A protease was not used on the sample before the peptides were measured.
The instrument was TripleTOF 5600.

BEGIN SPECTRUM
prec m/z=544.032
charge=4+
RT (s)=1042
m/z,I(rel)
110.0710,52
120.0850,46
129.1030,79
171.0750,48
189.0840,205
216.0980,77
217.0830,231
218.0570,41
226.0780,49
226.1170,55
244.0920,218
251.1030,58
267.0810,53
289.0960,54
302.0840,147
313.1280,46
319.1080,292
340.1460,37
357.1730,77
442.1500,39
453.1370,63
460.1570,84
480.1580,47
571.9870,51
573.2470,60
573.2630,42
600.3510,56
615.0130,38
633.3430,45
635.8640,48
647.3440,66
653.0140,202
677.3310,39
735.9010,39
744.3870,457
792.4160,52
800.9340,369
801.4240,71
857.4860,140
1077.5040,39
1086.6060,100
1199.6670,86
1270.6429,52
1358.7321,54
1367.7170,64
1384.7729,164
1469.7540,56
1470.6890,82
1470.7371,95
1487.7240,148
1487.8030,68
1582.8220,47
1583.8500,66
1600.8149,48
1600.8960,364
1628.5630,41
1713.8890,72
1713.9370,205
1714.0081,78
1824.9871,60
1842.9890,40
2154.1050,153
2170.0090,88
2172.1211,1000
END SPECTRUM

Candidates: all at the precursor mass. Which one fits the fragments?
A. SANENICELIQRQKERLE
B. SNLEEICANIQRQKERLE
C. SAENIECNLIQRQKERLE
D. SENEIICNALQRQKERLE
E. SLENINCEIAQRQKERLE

Best fit: D
Matched b and y ions: 3 for A, 9 for B, 3 for C, 18 for D and 2 for E.

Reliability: 0.99
Fragment ions:
| m/z | ion |
|---|---|
| 1086.6060 | y8 |
| 1199.6670 | y9 |
| 600.3510 | y9(2+) |
| 635.8640 | y10(2+) |
| 1384.7729 | y11 |
| 1487.8030 | y12 |
| 744.3870 | y12(2+) |
| 1600.8960 | y13 |
| 800.9340 | y13(2+) |
| 1713.9370 | y14 |
| 857.4860 | y14(2+) |
| 571.9870 | y14(3+) |
| 1842.9890 | y15 |
| 615.0130 | y15(3+) |
| 653.0140 | y16(3+) |
| 217.0830 | b2 |
| 460.1570 | b4 |
| 573.2470 | b5 |
| 1367.7170 | y11-NH3 |
| 1469.7540 | y12-H2O |
| 1470.7371 | y12-NH3 |
| 735.9010 | y12-NH3(2+) |
| 1582.8220 | y13-H2O |
| 1583.8500 | y13-NH3 |
| 792.4160 | y13-NH3(2+) |
| 1824.9871 | y15-H2O |
| 442.1500 | b4-H2O |
| 677.3310 | b12-H2O(2+) |
| 189.0840 | a2 |
| 216.0980 | int(EN-CO) |
| 218.0570 | int(CN) |
| 226.0780 | int(EN-H2O) |
| 244.0920 | int(EN) |
| 289.0960 | int(CNA) |
| 357.1730 | int(NEI) |
| 801.4240 | y13(2+) iso1 |